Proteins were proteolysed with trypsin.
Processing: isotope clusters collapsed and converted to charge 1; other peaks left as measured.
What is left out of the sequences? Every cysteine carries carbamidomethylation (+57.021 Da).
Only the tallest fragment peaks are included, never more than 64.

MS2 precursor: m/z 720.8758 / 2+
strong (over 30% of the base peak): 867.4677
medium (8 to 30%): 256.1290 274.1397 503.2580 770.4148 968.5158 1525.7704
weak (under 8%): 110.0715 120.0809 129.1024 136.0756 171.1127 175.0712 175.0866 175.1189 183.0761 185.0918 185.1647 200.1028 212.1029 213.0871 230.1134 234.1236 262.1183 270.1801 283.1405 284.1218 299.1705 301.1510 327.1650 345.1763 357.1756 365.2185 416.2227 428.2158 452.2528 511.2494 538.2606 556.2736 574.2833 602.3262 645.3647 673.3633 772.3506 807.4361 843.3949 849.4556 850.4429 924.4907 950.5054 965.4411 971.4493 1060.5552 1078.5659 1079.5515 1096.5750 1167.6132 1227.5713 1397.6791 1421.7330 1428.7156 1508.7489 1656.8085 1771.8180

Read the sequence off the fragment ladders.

The precursor, m/z 720.8758 with charge state 2+, has neutral mass 1439.737 Da.

y ladder, read from the C-terminal end, beginning with water plus a proton (19.018):
y1 175.1189: +156.1011 = R
y ion 416.2227: +241.1038 = unidentified residues
y ion 503.2580: +87.0353 = S
y ion 602.3262: +99.0682 = V
y ion 673.3633: +71.0371 = A
y ion 770.4148: +97.0515 = P
y ion 867.4677: +97.0529 = P
y ion 968.5158: +101.0481 = T
y ion 1096.5750: +128.0592 = Q
y ion 1167.6132: +71.0382 = A
Subtracting the last y ion from MH+: 273.13 = maybe C(+57.02) + L/I, or S + W; order not shown

b ladder (N-terminus first), start = proton (1.007):
b2 175.0712: +174.0639 = tentatively S + S
b3 274.1397: +99.0685 = V
b4 345.1763: +71.0366 = A
b6 574.2833: +229.1070 = maybe Q + T; order not shown

What the steps support is {174.0639}VAQTPPAVS{241.1038}R; they leave the rest open.

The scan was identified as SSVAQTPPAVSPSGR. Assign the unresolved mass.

- SS: calculated 174.064, observed 174.0639
- PSG: calculated 241.106, observed 241.1038
Its calculated mass is 1439.737 Da, and the precursor gives 1439.737.

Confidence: 99%
Peak assignments: internal VA (171.1127); b(2) (175.0712); y(1) (175.1189); internal SP (185.0918); internal AQ (200.1028); internal QT-H2O (212.1029); internal QT (230.1134); b(3)-H2O (256.1290); b(3) (274.1397); internal AQT-H2O (283.1405); internal VAQ (299.1705); internal AQT (301.1510); b(4)-H2O (327.1650); b(4) (345.1763); internal PPAV (365.2185); y(4) (416.2227); internal PPAVS (452.2528); y(5) (503.2580); b(6)-H2O (556.2736); b(6) (574.2833); y(6) (602.3262); y(7) (673.3633); y(8) (770.4148); y(9)-H2O (849.4556); y(9)-NH3 (850.4429); y(9) (867.4677); y(10)-H2O (950.5054); y(10) (968.5158); y(11)-H2O (1078.5659); y(11)-NH3 (1079.5515); y(11) (1096.5750); y(12) (1167.6132)